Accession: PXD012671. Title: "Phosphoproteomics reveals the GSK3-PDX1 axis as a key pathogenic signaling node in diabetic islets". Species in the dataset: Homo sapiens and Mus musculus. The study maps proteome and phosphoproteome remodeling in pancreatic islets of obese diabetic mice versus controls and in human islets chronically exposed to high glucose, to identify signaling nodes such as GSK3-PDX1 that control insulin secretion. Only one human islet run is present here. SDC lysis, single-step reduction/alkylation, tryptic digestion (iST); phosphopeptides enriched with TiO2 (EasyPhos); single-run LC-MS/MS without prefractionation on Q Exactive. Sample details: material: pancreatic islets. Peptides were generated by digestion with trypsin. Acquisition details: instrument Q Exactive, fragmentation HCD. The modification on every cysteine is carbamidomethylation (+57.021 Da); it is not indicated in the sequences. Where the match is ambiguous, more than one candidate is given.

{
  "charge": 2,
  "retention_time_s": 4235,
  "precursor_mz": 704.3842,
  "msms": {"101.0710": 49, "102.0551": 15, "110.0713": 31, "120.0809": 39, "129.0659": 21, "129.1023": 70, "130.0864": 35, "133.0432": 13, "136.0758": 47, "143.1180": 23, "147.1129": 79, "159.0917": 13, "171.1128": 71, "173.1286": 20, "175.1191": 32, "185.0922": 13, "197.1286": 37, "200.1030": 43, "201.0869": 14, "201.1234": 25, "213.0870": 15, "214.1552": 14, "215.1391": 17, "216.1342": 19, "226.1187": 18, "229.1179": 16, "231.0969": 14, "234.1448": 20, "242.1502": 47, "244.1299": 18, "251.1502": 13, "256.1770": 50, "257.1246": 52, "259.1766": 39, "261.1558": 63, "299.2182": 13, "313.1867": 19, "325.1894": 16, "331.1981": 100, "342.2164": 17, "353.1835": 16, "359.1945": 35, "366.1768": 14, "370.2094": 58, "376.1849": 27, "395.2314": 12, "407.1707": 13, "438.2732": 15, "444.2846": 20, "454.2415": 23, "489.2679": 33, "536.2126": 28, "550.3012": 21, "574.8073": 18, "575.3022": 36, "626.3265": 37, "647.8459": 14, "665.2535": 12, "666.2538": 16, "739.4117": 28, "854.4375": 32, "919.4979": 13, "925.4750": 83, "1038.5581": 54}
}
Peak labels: 147.1129: y1 | 261.1558: y2 | 376.1849: y3 | 489.2679: y4 | 626.3265: y5 | 739.4117: y6 | 854.4375: y7 | 925.4750: y8 | 1038.5581: y9 | 647.8459: y12²⁺ | 171.1128: b2 | 242.1502: b3 | 370.2094: b4 | 919.4979: b9 | 129.1023: y1-H2O | 130.0864: y1-NH3 | 244.1299: y2-NH3 | 574.8073: y10-H2O²⁺ | 575.3022: y10-NH3²⁺ | 353.1835: b4-NH3 | 143.1180: a2 | 214.1552: a3 | 342.2164: a4 | 129.0659: internal GA | 200.1030: internal AQ | 201.1234: internal DL-CO | 229.1179: internal DL | 251.1502: internal LH | 257.1246: internal GAQ | 313.1867: internal AQL | 366.1768: internal DLH | 101.0710: immonium Q | 110.0713: immonium H
Possible peptides:
- LGAQLADLHLDNK, probability 99%
Elemental formula: C61H102N18O20; Precursor mass error: +1.5 ppm; Matched intensity: 61%; Backbone bonds with an ion: 12 of 12; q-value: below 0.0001; Protein's organism: Homo sapiens; Precursor neutral mass: 1406.754 Da